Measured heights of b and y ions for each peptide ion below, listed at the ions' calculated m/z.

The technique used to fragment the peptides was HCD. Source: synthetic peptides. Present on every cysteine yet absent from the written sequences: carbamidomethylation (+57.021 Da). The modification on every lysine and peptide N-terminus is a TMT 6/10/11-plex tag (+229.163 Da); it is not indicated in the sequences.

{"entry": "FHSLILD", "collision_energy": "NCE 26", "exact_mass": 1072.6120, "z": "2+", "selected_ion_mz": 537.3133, "data": {"247.129": [20.0, "y2"], "357.710": [77.0, "b4 2+"], "360.213": [3.0, "y3"], "414.252": [100.0, "b5 2+"], "470.795": [22.0, "b6 2+"], "514.298": [4.0, "b2"], "601.330": [7.0, "b3"], "714.414": [25.0, "b4"], "827.498": [21.0, "b5"]}}

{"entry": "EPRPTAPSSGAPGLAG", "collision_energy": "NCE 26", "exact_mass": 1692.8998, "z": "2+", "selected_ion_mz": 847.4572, "data": {"359.213": [28.0, "b1"], "414.235": [58.0, "y5"], "485.272": [3.0, "y6"], "533.298": [2.0, "b8 2+"], "605.325": [3.0, "b10 2+"], "612.367": [3.0, "b3"], "640.843": [28.0, "b11 2+"], "668.354": [4.0, "y15 2+"], "689.370": [7.0, "b12 2+"], "717.881": [32.0, "b13 2+"], "774.423": [100.0, "b14 2+"], "809.941": [80.0, "b15 2+"], "813.410": [4.0, "y10"], "881.504": [5.0, "b6"], "1082.548": [2.0, "y13"], "1209.642": [2.0, "b10"], "1280.680": [40.0, "b11"], "1335.702": [13.0, "y15"]}}

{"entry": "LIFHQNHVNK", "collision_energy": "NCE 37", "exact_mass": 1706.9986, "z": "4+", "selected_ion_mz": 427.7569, "data": {"295.197": [5.0, "y3 2+"], "343.254": [54.0, "b1"], "363.727": [6.0, "y4 2+"], "370.736": [11.0, "b4 2+"], "376.276": [48.0, "y1"], "434.766": [24.0, "b5 2+"], "456.338": [59.0, "b2"], "484.777": [2.0, "y6 2+"], "490.319": [100.0, "y2"], "491.787": [30.0, "b6 2+"], "553.307": [7.0, "y7 2+"], "560.317": [8.0, "b7 2+"], "589.387": [24.0, "y3"], "603.407": [48.0, "b3"], "726.446": [4.0, "y4"], "740.466": [20.0, "b4"], "840.489": [4.0, "y5"], "868.524": [8.0, "b5"], "982.567": [7.0, "b6"]}}

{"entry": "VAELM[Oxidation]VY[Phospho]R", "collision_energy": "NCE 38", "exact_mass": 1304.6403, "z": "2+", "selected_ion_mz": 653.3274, "data": {"175.119": [86.0, "y1"], "329.239": [86.0, "b1"], "400.276": [41.0, "b2"], "418.149": [16.0, "y2"], "517.217": [18.0, "y3"], "529.318": [100.0, "b3"], "642.402": [83.0, "b4"], "664.252": [3.0, "y4"], "777.336": [7.0, "y5"], "789.438": [25.0, "b5"], "906.379": [3.0, "y6"], "977.416": [13.0, "y7"], "1131.536": [6.0, "b7"]}}

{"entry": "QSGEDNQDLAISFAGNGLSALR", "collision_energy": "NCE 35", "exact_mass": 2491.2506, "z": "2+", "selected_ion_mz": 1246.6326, "data": {"175.119": [35.0, "y1"], "288.203": [5.0, "y2"], "358.229": [56.0, "b1"], "359.240": [8.0, "y3"], "445.261": [23.0, "b2"], "446.272": [12.0, "y4"], "502.282": [9.0, "b3"], "559.356": [4.0, "y5"], "603.336": [9.0, "y12 2+"], "616.378": [18.0, "y6"], "631.325": [26.0, "b4"], "695.396": [8.0, "y14 2+"], "730.421": [6.0, "y7"], "746.352": [88.0, "b5"], "787.442": [23.0, "y8"], "858.479": [24.0, "y9"], "860.395": [18.0, "b6"], "988.453": [16.0, "b7"], "1005.548": [22.0, "y10"], "1092.580": [67.0, "y11"], "1103.480": [100.0, "b8"], "1205.664": [33.0, "y12"], "1216.564": [34.0, "b9"], "1276.701": [41.0, "y13"], "1287.601": [55.0, "b10"], "1389.785": [98.0, "y14"], "1400.686": [36.0, "b11"], "1487.718": [14.0, "b12"], "1504.812": [19.0, "y15"], "1632.870": [12.0, "y16"], "1634.786": [6.0, "b13"], "1705.823": [8.0, "b14"], "1746.913": [56.0, "y17"], "1861.940": [12.0, "y18"], "1876.887": [3.0, "b16"], "1990.983": [3.0, "y19"]}}